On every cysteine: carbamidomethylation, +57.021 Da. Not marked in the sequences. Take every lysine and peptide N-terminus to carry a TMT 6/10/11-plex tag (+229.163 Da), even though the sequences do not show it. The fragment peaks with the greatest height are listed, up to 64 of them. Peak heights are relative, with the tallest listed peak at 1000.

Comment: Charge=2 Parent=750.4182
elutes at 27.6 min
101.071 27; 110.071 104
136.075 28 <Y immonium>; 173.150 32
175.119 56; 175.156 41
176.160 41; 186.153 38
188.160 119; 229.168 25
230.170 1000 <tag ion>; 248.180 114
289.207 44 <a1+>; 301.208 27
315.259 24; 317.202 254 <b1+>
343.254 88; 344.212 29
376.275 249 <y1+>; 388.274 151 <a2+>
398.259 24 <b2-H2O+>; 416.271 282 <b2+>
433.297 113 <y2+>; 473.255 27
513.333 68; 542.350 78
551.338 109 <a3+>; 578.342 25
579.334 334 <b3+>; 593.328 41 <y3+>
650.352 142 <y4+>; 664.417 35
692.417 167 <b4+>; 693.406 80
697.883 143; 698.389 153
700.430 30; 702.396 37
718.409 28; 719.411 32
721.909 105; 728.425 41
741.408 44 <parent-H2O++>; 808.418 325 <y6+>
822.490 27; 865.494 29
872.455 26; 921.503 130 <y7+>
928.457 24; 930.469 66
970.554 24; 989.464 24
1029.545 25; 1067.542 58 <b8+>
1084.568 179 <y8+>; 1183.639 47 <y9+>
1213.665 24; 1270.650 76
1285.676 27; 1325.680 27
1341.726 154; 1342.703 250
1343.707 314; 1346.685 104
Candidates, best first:
1. SVYLGTGCGK (secure, 99%)
Chemical formula: C60[13C]8H112N14[15N]2O19S
Mass error: -0.1 ppm
Bonds covered: 8 of 9
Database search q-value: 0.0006
Species: Homo sapiens
Precursor neutral mass: 1498.822 Da
Order not fixed by the main ion series: G5-T6

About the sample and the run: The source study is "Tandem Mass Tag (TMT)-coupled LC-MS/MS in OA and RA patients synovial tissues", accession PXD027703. The biological source of the sample is Homo sapiens. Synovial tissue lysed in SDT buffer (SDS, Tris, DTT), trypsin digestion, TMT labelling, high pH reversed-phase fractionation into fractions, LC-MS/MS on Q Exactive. Sample details: run type: fraction series; material: synovial tissue; mixed groups: rheumatoid arthritis pools and osteoarthritis pools; extract: high pH reversed-phase peptide fraction. Digestion: trypsin. Precursors were fragmented using HCD; instrument: Q Exactive.